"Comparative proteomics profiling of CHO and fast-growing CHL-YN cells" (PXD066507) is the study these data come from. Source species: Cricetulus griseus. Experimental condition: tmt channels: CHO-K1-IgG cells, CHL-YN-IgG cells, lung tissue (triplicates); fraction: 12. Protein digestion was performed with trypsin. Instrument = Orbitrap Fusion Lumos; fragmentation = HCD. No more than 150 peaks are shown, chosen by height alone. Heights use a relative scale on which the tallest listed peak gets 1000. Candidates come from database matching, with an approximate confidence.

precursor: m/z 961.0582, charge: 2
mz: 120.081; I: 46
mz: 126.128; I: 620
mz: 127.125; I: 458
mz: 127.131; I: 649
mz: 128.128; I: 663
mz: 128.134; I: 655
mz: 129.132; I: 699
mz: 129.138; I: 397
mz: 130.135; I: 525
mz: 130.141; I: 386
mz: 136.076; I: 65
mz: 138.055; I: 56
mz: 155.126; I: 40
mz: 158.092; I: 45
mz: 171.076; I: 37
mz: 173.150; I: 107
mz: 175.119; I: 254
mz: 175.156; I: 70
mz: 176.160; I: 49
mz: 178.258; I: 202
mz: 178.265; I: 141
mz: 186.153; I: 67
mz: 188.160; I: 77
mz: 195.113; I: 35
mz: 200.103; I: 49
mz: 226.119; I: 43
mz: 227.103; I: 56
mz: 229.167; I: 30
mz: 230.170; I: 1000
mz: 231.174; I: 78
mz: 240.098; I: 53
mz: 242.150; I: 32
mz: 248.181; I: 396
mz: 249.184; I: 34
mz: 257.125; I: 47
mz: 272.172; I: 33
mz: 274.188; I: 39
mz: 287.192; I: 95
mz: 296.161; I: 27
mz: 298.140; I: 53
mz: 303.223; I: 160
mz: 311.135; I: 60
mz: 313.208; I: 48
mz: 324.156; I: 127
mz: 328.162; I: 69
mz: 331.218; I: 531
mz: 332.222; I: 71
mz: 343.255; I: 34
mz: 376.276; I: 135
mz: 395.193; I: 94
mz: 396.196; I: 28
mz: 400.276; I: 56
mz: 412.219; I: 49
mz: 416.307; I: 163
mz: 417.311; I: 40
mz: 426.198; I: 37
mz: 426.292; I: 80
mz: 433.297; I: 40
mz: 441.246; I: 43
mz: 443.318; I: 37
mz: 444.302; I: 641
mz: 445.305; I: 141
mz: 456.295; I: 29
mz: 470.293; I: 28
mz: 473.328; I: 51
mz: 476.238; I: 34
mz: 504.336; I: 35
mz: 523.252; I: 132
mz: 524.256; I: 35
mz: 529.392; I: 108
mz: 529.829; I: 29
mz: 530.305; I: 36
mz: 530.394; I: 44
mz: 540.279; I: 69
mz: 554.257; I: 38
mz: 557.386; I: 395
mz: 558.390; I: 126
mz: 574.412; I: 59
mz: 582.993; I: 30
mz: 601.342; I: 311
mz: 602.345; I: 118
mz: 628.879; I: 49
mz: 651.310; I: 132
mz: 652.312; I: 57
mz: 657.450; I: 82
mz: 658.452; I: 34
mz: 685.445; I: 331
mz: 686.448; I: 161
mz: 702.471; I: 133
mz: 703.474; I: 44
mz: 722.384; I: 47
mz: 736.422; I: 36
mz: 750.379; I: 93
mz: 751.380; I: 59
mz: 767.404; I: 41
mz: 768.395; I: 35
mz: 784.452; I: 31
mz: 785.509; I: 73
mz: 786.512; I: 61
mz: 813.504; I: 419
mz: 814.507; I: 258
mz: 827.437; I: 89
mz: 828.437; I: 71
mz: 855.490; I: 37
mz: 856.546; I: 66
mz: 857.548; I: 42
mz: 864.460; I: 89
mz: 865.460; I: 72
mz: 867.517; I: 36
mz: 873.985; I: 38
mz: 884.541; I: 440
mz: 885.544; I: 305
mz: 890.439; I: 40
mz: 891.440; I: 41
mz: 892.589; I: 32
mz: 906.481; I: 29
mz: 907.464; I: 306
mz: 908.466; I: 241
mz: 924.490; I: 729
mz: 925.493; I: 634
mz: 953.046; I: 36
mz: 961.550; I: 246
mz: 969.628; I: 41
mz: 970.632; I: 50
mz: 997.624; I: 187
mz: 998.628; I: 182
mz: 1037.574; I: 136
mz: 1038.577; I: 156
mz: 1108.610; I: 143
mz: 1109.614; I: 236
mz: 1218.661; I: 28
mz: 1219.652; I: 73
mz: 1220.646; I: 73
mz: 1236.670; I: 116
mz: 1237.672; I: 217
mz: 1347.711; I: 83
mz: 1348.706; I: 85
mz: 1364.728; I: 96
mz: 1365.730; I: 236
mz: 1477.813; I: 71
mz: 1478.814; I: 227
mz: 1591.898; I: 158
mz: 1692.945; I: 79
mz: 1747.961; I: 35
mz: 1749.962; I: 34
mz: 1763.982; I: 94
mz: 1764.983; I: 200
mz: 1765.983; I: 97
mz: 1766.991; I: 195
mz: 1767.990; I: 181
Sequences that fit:
1. [+229.1629]-TLLQQALPPEAQQVR - almost certain
PTMs: a TMT 6/10/11-plex tag on the N-terminus | Formula: C82[13C]4H146N23[15N]O25 | Monoisotopic mass: 1920.0996 Da | Precursor mass error: +1.2 ppm | Intensity explained: 74% | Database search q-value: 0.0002 | Observed mass: 1920.102 Da
Marked peaks: 175.119 = y1, 274.188 = y2, 530.305 = y4, 601.342 = y5, 827.437 = y7, 924.490 = y8, 1037.574 = y9, 1108.610 = y10, 1236.670 = y11, 1364.728 = y12, 1477.813 = y13, 331.218 = b1, 444.302 = b2, 557.386 = b3, 685.445 = b4, 813.504 = b5, 884.541 = b6, 997.624 = b7, 158.092 = y1-NH3, 906.481 = y8-H2O, 907.464 = y8-NH3, 1218.661 = y11-H2O, 1219.652 = y11-NH3, 1347.711 = y12-NH3, 426.292 = b2-H2O, 867.517 = b6-NH3, 303.223 = a1, 416.307 = a2, 529.392 = a3, 657.450 = a4, 785.509 = a5, 856.546 = a6, 969.628 = a7, 195.113 = int PP, 200.103 = int QA, 227.103 = int PE, 242.150 = int LQ, 257.125 = int QQ, 298.140 = int PEA, 324.156 = int PPE, 328.162 = int QQA, 395.193 = int PPEA, 426.198 = int PEAQ, 441.246 = int LQQA, 523.252 = int PPEAQ, 554.257 = int PEAQQ, 651.310 = int PPEAQQ, 230.170 = whole tag, 126.128 = reporter, 127.125 = reporter, 127.131 = reporter, 128.128 = reporter, 128.134 = reporter, 129.132 = reporter, 129.138 = reporter, 130.135 = reporter, 130.141 = reporter, 231.174 = whole tag 13C, 332.222 = b1 13C, 396.196 = int PPEA 13C, 417.311 = a2 13C, 445.305 = b2 13C, 524.256 = int PPEAQ 13C, 530.394 = a3 13C, 558.390 = b3 13C, 602.345 = y5 13C, 652.312 = int PPEAQQ 13C, 658.452 = a4 13C, 686.448 = b4 13C, 786.512 = a5 13C, 814.507 = b5 13C, 828.437 = y7 13C, 857.548 = a6 13C, 885.544 = b6 13C, 908.466 = y8-NH3 13C, 925.493 = y8 13C, 970.632 = a7 13C, 998.628 = b7 13C, 1038.577 = y9 13C, 1220.646 = y11-NH3 13C, 1348.706 = y12-NH3 13C